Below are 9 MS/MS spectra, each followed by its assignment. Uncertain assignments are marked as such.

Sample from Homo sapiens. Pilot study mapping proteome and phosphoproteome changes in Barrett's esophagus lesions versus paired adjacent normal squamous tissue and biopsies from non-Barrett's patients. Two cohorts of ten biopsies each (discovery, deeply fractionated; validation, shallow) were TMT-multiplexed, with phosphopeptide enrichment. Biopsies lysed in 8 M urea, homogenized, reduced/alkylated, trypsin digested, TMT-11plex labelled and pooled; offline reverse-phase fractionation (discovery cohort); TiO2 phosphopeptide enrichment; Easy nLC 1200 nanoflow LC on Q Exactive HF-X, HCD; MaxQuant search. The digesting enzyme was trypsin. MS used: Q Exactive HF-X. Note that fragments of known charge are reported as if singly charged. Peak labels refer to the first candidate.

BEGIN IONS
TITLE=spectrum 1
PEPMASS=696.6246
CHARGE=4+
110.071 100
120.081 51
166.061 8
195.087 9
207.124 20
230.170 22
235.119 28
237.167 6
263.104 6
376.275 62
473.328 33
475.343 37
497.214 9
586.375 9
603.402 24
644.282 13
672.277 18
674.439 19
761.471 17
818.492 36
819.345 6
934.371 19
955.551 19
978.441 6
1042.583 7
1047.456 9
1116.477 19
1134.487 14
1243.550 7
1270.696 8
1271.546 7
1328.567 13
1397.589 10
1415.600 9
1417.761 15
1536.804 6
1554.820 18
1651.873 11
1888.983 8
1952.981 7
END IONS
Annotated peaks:
376.275  y1
120.081  immonium F
473.328  y2
230.170  tag ion
1888.983  b14-CH4SO
1952.981  b14
237.167  y2++
Rank 1: [TMT6plex]-FSM[Oxidation]PGFK[TMT6plex]GEGPEVDMNLPK[TMT6plex] (40%) or [TMT6plex]-FSMPGFK[TMT6plex]GEGPEVDM[Oxidation]NLPK[TMT6plex] (20%) or something else (40%)

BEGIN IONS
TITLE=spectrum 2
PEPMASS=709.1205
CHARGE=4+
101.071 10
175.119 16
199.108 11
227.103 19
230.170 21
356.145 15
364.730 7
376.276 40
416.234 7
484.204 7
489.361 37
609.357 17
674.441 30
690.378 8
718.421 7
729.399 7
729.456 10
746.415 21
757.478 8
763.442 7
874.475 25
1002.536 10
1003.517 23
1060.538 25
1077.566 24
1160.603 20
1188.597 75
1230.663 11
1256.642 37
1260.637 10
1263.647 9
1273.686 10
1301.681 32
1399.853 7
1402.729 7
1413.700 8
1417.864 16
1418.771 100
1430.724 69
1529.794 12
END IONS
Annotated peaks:
1188.597  b8
1430.724  b10
376.276  y1
489.361  y2
1301.681  b9
674.441  y4
1060.538  b7
874.475  b5
1003.517  b6
746.415  b4
230.170  tag ion
1160.603  a8
227.103  int PE
609.357  b3
356.145  int PEE
1529.794  b11
199.108  int PE-CO
101.071  immonium Q
1273.686  a9
1413.700  b10-NH3
757.478  y5-CH4SO
718.421  a4
484.204  int PEEQ
1402.729  a10
Rank 1: [TMT6plex]-HLEHQEGQLEVPEEQM[Oxidation]GQLK[TMT6plex] (99%)

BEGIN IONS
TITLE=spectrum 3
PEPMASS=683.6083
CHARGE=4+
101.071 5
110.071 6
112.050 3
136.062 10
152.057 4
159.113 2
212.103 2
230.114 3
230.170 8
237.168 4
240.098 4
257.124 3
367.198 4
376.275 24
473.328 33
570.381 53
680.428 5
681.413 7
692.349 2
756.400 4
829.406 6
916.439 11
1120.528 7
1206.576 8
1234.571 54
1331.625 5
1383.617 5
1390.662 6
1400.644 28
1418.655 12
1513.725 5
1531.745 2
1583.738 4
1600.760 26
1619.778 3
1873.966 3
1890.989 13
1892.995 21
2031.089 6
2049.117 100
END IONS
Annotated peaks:
1234.571  b9
570.381  y3
473.328  y2
1400.644  b11-H2O
1600.760  b13-H2O
376.275  y1
1418.655  b11
916.439  b6
230.170  tag ion
1206.576  a9
1120.528  b8
681.413  y4-NH3
829.406  b5
110.071  immonium H
1390.662  a11
1513.725  b12-H2O
1331.625  b10
101.071  immonium Q
680.428  y4-H2O
237.168  y2++
230.114  int TQ
257.124  int QQ
692.349  b4
212.103  int NP
1531.745  b12
Rank 1: [TMT6plex]-METTHSFGNPSISVSTQQPPK[TMT6plex] (99%)

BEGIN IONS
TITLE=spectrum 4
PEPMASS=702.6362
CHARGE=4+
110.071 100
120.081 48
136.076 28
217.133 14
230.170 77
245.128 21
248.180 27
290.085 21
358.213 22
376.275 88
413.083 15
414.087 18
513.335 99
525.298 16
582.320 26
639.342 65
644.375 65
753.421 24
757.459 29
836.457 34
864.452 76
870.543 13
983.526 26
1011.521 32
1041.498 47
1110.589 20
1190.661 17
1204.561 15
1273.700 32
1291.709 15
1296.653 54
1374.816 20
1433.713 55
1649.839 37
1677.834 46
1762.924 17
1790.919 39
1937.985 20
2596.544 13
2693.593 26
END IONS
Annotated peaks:
110.071  immonium H
513.335  y2
376.275  y1
230.170  tag ion
864.452  b7
639.342  b5
644.375  y3
1433.713  b12
1296.653  b11
120.081  immonium F
1677.834  b14
1790.919  b15
1649.839  a14
836.457  a7
1011.521  b8
757.459  y4
582.320  b4
983.526  a8
358.213  int PFL
245.128  int PF
1937.985  b16
1110.589  b9
1374.816  y9
1762.924  a15
525.298  b3
217.133  int PF-CO
870.543  y5
Rank 1: [TMT6plex]-TGHGGPQFVADHPFLFLIMHK[TMT6plex] (99%)

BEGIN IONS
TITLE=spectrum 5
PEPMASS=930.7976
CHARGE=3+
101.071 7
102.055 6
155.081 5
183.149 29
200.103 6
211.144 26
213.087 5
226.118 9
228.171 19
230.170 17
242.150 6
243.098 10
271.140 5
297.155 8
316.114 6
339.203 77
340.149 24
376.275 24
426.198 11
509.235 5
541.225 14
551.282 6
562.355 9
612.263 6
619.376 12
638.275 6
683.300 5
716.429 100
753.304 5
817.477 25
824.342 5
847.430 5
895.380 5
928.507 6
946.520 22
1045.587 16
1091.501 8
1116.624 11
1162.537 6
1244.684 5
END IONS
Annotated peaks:
716.429  y4
339.203  int PLQ
183.149  int PL-CO
211.144  int PL
817.477  y5
376.275  y1
340.149  b3
946.520  y6
230.170  tag ion
1045.587  y7
541.225  int PGAAED
619.376  y3
1116.624  y8
426.198  int PGAAE
243.098  b2
562.355  y2
226.118  int QP
297.155  int PGAA
101.071  immonium Q
200.103  int AQ
102.055  immonium E
928.507  y6-H2O
316.114  int AED
551.282  int PLQPD
242.150  int LQ
213.087  int PD
271.140  int AAQ
1244.684  y9
509.235  int PDPGAA
155.081  int PG
Rank 1: [Acetyl]-AEPLQPDPGAAEDAAAQAVETPGWK[TMT6plex] (90%)

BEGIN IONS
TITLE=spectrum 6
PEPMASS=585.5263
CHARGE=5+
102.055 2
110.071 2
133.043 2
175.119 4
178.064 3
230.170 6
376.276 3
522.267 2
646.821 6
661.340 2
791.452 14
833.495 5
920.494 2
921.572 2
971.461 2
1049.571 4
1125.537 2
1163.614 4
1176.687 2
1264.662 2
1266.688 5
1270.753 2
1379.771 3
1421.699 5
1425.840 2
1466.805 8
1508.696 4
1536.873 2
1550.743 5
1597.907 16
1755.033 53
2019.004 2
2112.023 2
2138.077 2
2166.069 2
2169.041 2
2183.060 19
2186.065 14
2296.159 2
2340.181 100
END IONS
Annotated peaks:
230.170  tag ion
376.276  y1
102.055  immonium E
1125.537  b9
110.071  immonium H
971.461  b7
Rank 1: [TMT6plex]-ETGTEHSPGVQPADVK[TMT6plex]EVVEK[TMT6plex] (60%) or something else (40%)

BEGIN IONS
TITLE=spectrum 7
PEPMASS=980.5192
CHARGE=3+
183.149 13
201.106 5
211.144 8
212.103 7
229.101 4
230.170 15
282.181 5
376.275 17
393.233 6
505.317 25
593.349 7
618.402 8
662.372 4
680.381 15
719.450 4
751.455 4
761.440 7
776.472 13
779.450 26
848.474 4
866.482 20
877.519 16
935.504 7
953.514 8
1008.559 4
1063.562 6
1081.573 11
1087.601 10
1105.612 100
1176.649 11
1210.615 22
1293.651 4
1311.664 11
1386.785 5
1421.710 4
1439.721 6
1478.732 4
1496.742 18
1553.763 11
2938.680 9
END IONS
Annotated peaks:
1105.612  y8
779.450  b5
505.317  y2
1210.615  b9
866.482  b6
1496.742  b12
376.275  y1
877.519  y6
230.170  tag ion
680.381  b4
183.149  int PL-CO
776.472  y5
1081.573  b8
1176.649  y9
1311.664  b10
1553.763  b13
1087.601  y8-H2O
618.402  y3
953.514  b7
211.144  int PL
935.504  b7-H2O
212.103  int GGP
761.440  b5-H2O
593.349  b3
393.233  b1
1439.721  b11
1063.562  b8-H2O
282.181  int PLA
1386.785  y11
201.106  int PM-CO
1008.559  y7
229.101  int PM
719.450  y4
751.455  a5
662.372  b4-H2O
1421.710  b11-H2O
1293.651  b10-H2O
848.474  b6-H2O
1478.732  b12-H2O
Rank 1: [TMT6plex]-YLSSVSSQETQGGPLAPMTGTIEK[TMT6plex] (99%)

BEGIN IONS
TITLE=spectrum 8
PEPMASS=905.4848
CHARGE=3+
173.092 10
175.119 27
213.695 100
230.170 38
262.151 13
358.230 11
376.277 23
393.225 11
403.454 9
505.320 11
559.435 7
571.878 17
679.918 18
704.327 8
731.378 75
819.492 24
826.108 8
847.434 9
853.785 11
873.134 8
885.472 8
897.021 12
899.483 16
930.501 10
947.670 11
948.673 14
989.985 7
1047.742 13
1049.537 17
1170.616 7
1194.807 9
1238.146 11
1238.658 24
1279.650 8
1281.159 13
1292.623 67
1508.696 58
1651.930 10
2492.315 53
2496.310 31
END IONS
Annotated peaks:
1292.623  y10
1508.696  y12
230.170  tag ion
175.119  y1
1049.537  y8
899.483  prec-H2O+++
393.225  y3
704.327  y11++
559.435  a1
Rank 1: [TMT6plex]-K[TMT6plex]M[Oxidation]K[TMT6plex]DTDNEEEIREAFR (90%)

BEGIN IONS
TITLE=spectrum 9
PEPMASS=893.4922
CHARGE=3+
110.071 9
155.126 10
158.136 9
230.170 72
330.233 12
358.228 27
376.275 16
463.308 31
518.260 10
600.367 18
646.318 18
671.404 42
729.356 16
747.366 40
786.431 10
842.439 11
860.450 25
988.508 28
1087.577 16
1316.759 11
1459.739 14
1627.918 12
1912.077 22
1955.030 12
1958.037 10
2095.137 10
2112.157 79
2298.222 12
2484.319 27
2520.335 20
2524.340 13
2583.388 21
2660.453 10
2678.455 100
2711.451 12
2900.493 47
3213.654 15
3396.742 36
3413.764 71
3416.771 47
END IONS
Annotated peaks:
2678.455  prec
230.170  tag ion
358.228  b2
376.275  y1
330.233  a2
1316.759  y7
110.071  immonium H
Rank 1: [TMT6plex]-GATASQLEEVFHSEK[TMT6plex]ETK[TMT6plex] (60%) or something else (40%)